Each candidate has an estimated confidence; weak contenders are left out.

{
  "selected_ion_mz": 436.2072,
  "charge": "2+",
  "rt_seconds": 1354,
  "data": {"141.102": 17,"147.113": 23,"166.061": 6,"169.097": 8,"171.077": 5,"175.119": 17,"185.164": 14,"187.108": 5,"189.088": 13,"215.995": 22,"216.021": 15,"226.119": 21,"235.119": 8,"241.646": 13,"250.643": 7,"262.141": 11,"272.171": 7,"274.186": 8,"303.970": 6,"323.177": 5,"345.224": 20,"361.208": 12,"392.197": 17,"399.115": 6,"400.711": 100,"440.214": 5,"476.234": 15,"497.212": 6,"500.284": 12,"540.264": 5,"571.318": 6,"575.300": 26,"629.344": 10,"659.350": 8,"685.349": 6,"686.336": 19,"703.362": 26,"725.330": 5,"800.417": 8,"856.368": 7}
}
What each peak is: y3 = 345.224; y1 = 175.119; y4++ = 241.646; y2 = 274.186; y5++ = 323.177
Peptide matches: {"[Gln->pyro-Glu]-QDYHAVR": 0.90}
Calculated monoisotopic mass: 870.3984 Da | Explained intensity: 11% | Order not fixed by the main ion series: Q1-D2

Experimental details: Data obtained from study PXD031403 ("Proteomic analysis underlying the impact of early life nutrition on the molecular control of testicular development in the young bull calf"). The sample was obtained from Bos taurus. Holstein bull calves were fed a high or moderate plane of nutrition for the first 12 weeks of life. Testes parenchyma proteomes were compared to see how early life nutrition affects testicular development. Recorded for this sample: material: testes parenchyma. Peptides were produced with trypsin as the protease. Precursors were fragmented using HCD; instrument: Q Exactive.